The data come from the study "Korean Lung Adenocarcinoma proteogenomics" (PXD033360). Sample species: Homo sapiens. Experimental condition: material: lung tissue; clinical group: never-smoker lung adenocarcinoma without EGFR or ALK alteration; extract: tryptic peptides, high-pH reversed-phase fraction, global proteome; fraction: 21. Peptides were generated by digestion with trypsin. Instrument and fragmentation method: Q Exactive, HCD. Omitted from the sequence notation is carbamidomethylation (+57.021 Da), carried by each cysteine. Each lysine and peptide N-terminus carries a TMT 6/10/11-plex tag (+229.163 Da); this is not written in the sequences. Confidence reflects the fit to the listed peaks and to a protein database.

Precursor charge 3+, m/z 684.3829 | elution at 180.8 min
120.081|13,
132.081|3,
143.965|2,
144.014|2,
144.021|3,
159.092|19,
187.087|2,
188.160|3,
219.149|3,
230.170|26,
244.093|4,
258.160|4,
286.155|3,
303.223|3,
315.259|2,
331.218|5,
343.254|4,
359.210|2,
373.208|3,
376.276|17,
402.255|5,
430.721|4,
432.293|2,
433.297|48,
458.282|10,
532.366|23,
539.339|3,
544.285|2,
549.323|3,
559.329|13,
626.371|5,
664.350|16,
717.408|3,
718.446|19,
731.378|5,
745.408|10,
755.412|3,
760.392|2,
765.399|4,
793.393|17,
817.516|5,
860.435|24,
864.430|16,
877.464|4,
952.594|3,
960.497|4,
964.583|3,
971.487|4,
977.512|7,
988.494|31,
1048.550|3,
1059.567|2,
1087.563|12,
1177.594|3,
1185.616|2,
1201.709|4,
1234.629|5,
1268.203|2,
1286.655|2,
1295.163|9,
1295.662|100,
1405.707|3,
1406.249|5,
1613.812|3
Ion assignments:
376.276,y1
433.297,y2
532.366,y3
718.446,y4
817.516,y5
964.583,y6
343.254,b1
458.282,b2
559.329,b3
745.408,b4
860.435,b5
988.494,b6
1087.563,b7
1234.629,b8
315.259,a1
960.497,a6
1059.567,a7
244.093,internal DQ
258.160,internal VW-CO
286.155,internal VW
120.081,immonium F
159.092,immonium W
230.170,intact tag
Peptide call: LDTWDQVFVWVGK
Match confidence: 99%
Modified residues: only the fixed ones | Monoisotopic mass: 2050.1293 Da | Precursor error: -1.2 ppm | Cleavages seen: 12 of 12 | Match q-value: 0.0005 | Measured neutral mass: 2050.127 Da | Specificity: one end was not made by the enzyme | Residues the ladder does not order: none